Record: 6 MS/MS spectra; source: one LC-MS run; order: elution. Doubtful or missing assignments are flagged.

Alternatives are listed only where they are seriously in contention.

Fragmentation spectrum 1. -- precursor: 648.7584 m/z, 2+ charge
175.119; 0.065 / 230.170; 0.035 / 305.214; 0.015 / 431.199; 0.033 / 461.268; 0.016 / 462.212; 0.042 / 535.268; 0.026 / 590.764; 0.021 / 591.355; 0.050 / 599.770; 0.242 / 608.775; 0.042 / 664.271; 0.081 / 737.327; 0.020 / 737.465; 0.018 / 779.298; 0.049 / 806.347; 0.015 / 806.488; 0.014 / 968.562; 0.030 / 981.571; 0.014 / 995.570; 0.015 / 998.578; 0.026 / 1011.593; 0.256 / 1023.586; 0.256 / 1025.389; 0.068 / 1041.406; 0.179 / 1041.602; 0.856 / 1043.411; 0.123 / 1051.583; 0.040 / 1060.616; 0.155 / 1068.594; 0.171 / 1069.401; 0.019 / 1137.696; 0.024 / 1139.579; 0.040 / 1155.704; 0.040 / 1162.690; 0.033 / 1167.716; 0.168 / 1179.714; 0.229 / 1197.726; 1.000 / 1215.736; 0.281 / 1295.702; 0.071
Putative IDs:
  [TMTpro]-DDSDS[Phospho]MSR (0.60)
  [TMTpro]-DDSDSMS[Phospho]R (0.25)
Localization is not certain.
Source protein: Vasopressin V1a receptor (Avpr1a, Q62463); Protein positions: 381-388
Peak annotations (top candidate): 599.770 = precursor-H3PO4 2+ | 664.271 = y6-H3PO4 | 175.119 = y1 | 779.298 = y7-H3PO4 | 462.212 = y4-H3PO4 | 535.268 = b2 | 737.327 = b4 | 305.214 = cleaved tag | 806.347 = b5-H3PO4

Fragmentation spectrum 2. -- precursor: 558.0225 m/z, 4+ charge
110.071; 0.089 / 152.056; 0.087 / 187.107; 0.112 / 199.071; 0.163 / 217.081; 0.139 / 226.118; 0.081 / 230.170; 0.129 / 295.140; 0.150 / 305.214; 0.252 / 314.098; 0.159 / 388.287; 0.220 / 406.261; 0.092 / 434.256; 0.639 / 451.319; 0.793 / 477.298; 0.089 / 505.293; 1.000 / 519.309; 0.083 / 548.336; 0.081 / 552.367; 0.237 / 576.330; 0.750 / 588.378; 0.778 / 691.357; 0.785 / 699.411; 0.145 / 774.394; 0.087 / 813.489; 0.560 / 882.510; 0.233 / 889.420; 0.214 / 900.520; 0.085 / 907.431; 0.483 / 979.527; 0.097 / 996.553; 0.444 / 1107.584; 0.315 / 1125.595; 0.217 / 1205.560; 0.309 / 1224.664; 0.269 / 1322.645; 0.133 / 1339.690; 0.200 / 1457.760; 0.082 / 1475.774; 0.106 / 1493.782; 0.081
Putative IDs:
  [TMTpro]-EAADTDVENS[Phospho]PQHK[TMTpro] (0.99)
Mods: a TMTpro tag on the N-terminus, phosphorylation on S10 and a TMTpro tag on K14; Explained intensity: 82%; Source protein: PIN2/TERF1-interacting telomerase inhibitor 1 (Pinx1, Q9CZX5); Protein positions: 224-237
Peak annotations: 505.293 = b2 | 451.319 = y1 | 691.357 = b4 | 588.378 = y2 | 576.330 = b3 | 434.256 = b1 | 813.489 = y4 | 907.431 = b6 | 996.553 = y6-H3PO4 | 1205.560 = y7-H2O | 1224.664 = y8-H3PO4 | 305.214 = cleaved tag | 882.510 = y5-H3PO4 | 1125.595 = y7-H3PO4 | 889.420 = b6-H2O | 1339.690 = y9-H3PO4 | 199.071 = internal-DT-H2O | 699.411 = y3-NH3 | 217.081 = internal-DT | 1322.645 = y8 | 406.261 = a1 | 110.071 = Imm-H | 477.298 = a2 | 774.394 = b5-H2O | 226.118 = internal-PQ | 548.336 = a3

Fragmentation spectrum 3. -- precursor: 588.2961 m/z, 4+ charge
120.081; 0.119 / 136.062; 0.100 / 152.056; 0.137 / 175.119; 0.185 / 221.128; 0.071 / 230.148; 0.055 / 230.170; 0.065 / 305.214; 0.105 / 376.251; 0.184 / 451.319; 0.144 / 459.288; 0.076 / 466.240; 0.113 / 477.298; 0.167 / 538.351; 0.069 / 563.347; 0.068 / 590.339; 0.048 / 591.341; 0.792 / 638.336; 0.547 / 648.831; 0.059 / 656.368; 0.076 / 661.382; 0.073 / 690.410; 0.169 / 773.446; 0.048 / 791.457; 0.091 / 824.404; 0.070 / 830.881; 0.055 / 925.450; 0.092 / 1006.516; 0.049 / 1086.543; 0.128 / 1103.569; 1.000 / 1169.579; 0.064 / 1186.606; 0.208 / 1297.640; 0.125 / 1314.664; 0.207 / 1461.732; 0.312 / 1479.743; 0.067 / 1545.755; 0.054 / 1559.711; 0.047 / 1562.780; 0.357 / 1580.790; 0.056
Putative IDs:
  [TMTpro]-ATNVTFQT[Phospho]PPRDPQTHR (0.99)
Mods: a TMTpro tag on the N-terminus and phosphorylation on T8; Explained intensity: 79%; Source protein: Transforming acidic coiled-coil-containing protein 3 (Tacc3, Q9JJ11); Protein positions: 52-68
Peak annotations: 1103.569 = y9 | 591.341 = b3 | 638.336 = y5 | 1562.780 = y13-H3PO4 | 1461.732 = y12-H3PO4 | 1186.606 = y10-H3PO4 | 1314.664 = y11-H3PO4 | 175.119 = y1 | 376.251 = b1 | 690.410 = b4 | 477.298 = b2 | 1086.543 = y9-NH3 | 120.081 = Imm-F | 466.240 = internal-PPRD | 305.214 = cleaved tag | 791.457 = b5 | 459.288 = b2-H2O | 563.347 = a3 | 1580.790 = b11-NH3 | 830.881 = y13 2+ | 1006.516 = y8 | 773.446 = b5-H2O | 1559.711 = y12

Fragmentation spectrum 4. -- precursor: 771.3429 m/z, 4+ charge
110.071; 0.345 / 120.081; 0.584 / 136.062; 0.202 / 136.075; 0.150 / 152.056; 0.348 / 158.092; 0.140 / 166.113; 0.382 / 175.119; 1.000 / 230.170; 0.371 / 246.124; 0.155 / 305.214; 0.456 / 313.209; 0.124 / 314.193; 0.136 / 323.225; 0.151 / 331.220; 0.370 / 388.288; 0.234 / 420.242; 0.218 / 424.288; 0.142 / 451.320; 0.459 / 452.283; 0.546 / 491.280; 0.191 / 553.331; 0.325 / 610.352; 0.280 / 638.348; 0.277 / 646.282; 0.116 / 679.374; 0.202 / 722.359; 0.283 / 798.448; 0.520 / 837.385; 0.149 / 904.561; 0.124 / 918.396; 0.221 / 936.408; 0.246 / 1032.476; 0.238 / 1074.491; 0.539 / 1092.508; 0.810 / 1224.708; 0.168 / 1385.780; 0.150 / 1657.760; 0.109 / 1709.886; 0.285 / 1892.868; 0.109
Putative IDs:
  [TMTpro]-FTGS[Phospho]FDDDAEIHRDPYGEEADRR (0.90)
Mods: a TMTpro tag on the N-terminus and phosphorylation on S4; Explained intensity: 56%; Source protein: Protein transport protein Sec16A (Sec16a, E9QAT4); Protein positions: 1339-1361
Peak annotations: 175.119 = y1 | 1092.508 = y9 | 120.081 = Imm-F | 452.283 = b1 | 1074.491 = y9-H2O | 305.214 = cleaved tag | 166.113 = y2 2+ | 331.220 = y2 | 110.071 = Imm-H | 553.331 = b2 | 610.352 = b3 | 679.374 = b4-H3PO4 | 136.075 = Imm-Y | 424.288 = a1 | 158.092 = y1-NH3 | 314.193 = y2-NH3 | 313.209 = y2-H2O | 1892.868 = b14-H3PO4

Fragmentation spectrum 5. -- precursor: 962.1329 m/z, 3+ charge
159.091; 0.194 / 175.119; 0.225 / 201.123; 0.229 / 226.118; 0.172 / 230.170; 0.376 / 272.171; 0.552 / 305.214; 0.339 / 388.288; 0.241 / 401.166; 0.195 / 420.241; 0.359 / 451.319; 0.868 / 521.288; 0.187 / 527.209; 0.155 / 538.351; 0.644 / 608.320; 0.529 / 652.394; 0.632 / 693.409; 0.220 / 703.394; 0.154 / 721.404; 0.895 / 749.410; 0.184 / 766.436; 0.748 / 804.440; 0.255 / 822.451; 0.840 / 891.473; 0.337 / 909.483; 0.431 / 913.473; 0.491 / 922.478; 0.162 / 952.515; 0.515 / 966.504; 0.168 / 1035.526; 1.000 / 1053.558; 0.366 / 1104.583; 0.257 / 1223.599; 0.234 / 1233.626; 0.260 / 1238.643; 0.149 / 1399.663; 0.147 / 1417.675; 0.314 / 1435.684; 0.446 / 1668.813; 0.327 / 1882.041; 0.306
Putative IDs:
  [TMTpro]-DTSLTSGS[Phospho]PTSDLGQTWNNSK[TMTpro] (0.95)
Mods: a TMTpro tag on the N-terminus, phosphorylation on S8 and a TMTpro tag on K21; Explained intensity: 74%; Source protein: Protein prune homolog 2 (Prune2, Q52KR3); Protein positions: 871-891
Peak annotations: 1035.526 = b8-H3PO4 | 721.404 = b4 | 451.319 = y1 | 822.451 = b5 | 766.436 = y4 | 538.351 = y2 | 652.394 = y3 | 608.320 = b3 | 952.515 = y5 | 1435.684 = b12-H3PO4 | 909.483 = b6 | 1053.558 = y6 | 420.241 = b1 | 305.214 = cleaved tag | 891.473 = b6-H2O | 1233.626 = b10-H3PO4 | 804.440 = b5-H2O | 201.123 = internal-SL | 693.409 = a4 | 401.166 = internal-PTSD | 159.091 = Imm-W | 521.288 = b2 | 749.410 = y4-NH3 | 966.504 = b7 | 703.394 = b4-H2O | 1238.643 = y8

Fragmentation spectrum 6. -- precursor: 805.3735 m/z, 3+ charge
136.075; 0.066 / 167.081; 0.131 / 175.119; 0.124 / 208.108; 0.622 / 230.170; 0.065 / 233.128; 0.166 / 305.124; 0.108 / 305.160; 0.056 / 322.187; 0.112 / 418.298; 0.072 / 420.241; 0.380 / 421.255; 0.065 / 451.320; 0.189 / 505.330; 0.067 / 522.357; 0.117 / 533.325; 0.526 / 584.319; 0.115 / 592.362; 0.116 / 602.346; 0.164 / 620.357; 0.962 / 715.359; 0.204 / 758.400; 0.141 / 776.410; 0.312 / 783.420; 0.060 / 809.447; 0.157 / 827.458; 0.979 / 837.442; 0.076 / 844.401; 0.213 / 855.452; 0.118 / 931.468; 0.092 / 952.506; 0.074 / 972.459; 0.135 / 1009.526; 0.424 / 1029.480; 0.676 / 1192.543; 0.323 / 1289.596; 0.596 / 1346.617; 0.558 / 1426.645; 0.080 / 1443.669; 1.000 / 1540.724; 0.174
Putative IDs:
  [TMTpro]-DLSSS[Phospho]PPGPYGQEMYVFR (0.80)
  [TMTpro]-DLSS[Phospho]SPPGPYGQEMYVFR (0.15)
Localization is not certain.
Source protein: 5'-AMP-activated protein kinase subunit beta-2 (Prkab2, Q6PAM0); Protein positions: 179-196
Peak annotations (top candidate): 1443.669 = y12 | 620.357 = b3 | 1029.480 = y8 | 1289.596 = y10 | 1346.617 = y11 | 533.325 = b2 | 420.241 = b1 | 1192.543 = y9 | 776.410 = b5-H3PO4 | 844.401 = y6 | 715.359 = y5 | 1540.724 = y13 | 602.346 = b3-H2O | 972.459 = y7 | 175.119 = y1 | 592.362 = a3 | 584.319 = y4 | 322.187 = y2 | 1426.645 = y12-NH3 | 505.330 = a2 | 136.075 = Imm-Y | 421.255 = y3 | 305.160 = y2-NH3

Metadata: Origin (species): Mus musculus. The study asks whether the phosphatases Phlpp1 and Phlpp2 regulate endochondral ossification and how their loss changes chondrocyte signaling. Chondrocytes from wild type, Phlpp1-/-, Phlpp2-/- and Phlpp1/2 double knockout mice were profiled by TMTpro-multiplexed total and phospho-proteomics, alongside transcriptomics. Conditions of this sample: material: chondrocytes; extract: phosphopeptide enriched (Fe-NTA); fraction: 07. The protease here was trypsin. Source instrument: Orbitrap Fusion Lumos.